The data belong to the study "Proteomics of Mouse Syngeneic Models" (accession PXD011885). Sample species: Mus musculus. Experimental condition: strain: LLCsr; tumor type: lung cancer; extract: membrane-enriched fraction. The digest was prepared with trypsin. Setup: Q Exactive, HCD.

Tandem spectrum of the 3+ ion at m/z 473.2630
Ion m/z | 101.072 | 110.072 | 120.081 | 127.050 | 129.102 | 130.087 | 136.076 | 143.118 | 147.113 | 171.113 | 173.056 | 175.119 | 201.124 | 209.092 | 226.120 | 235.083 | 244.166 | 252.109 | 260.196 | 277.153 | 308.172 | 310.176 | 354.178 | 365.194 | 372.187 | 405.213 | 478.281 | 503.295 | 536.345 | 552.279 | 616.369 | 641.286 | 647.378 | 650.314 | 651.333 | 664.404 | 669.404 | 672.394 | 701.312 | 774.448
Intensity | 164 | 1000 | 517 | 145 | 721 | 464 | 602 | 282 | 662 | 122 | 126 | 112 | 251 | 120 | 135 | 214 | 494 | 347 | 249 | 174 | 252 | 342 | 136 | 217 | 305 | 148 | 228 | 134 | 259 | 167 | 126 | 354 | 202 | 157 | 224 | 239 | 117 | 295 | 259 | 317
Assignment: NKEPGDIQYLIK
How sure: 99%
Runners-up: -
Molecular formula: C64H104N16O20; Theoretical neutral mass: 1416.7613 Da; Mass error: +4.1 ppm; Bond coverage: 6 of 11; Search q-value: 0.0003; Protein match: Chromodomain-helicase-DNA-binding protein 1 (Chd1, P40201); Species: Mus musculus
Explained peaks: 129.102 is y1-H2O; 147.113 is y1; 136.076 is Imm-Y; 130.087 is y1-NH3; 641.286 is b6; 372.187 is b3; 536.345 is y4; 260.196 is y2; 664.404 is y5; 647.378 is y5-NH3; 101.072 is Imm-Q; 405.213 is IQY internal; 354.178 is b3-H2O; 226.120 is b2-NH3